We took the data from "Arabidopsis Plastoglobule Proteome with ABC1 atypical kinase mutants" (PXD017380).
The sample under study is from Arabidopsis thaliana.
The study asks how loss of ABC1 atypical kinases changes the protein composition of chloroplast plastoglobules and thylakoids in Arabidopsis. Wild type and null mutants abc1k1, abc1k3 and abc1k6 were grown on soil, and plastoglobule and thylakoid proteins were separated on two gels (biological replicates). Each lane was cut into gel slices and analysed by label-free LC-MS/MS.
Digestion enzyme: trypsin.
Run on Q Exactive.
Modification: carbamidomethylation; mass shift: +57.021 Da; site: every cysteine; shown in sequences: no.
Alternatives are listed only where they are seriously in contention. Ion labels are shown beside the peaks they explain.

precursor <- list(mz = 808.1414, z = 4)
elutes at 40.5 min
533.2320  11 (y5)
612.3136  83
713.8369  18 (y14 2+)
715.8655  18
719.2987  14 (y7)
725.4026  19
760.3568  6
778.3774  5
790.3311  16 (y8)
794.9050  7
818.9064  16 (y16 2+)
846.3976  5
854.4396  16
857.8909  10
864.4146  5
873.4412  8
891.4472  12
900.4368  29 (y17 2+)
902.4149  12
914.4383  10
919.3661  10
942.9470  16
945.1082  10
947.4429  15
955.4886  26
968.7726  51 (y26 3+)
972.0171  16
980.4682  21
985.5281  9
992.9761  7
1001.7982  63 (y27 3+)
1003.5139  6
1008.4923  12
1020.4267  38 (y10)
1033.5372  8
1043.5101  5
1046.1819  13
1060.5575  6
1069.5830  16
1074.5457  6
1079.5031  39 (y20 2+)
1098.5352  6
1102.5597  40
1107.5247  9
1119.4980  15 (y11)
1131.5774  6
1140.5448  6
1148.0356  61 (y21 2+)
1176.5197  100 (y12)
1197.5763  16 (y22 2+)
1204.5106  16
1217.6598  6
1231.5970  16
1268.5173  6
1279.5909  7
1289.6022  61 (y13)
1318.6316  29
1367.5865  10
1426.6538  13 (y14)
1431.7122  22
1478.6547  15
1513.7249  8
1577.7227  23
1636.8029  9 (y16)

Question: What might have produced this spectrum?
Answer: LLVAEM[Oxidation]YVHGWDYPLHLGVTEAGEGEDGR
Estimated probability: 99%
Another precursor seems to contribute: AILSEFTEIPPENR, 2+, precursor 808.42. Ions: y5 612.3136, y6 725.4026, y7 854.4396, b8 891.4472, y8 955.4886, y9 1102.5597, y10 1231.5970, y11 1318.6316, y12 1431.7122